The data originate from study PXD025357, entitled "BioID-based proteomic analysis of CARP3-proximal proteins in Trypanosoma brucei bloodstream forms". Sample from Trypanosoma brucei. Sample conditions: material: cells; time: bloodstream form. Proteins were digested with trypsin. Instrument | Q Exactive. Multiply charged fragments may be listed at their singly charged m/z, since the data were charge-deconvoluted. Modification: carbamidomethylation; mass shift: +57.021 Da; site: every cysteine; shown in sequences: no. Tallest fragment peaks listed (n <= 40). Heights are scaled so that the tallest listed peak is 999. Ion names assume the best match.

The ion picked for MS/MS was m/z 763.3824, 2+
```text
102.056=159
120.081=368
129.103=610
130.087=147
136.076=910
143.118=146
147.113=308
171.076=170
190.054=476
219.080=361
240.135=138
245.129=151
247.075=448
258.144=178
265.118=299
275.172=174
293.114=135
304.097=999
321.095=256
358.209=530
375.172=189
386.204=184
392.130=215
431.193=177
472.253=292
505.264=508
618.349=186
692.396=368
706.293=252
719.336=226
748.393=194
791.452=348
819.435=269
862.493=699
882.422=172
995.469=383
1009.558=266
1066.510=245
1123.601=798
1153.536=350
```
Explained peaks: [(147.113, "y1"), (791.452, "y7"), (862.493, "y8"), (1009.558, "y9"), (1123.601, "y10"), (247.075, "b2"), (304.097, "b3"), (129.103, "y1-H2O"), (130.087, "y1-NH3"), (219.080, "a2"), (102.056, "immonium E"), (120.081, "immonium F")]
Best hit: DMGVNFAVTETTIK, 99%
Modifications: none
Elemental formula: C66H108N16O23S
Theoretical neutral mass: 1524.7494 Da
Explained intensity: 41%
Backbone bonds with an ion: 7 of 13
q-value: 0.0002
Source protein: Ubiquitin-like 1-activating enzyme E1A (Tb09.211.3610, Q38DE8)
Location: 128-141
Organism: Trypanosoma brucei
Residues the ladder does not order: D1-M2, V8-I13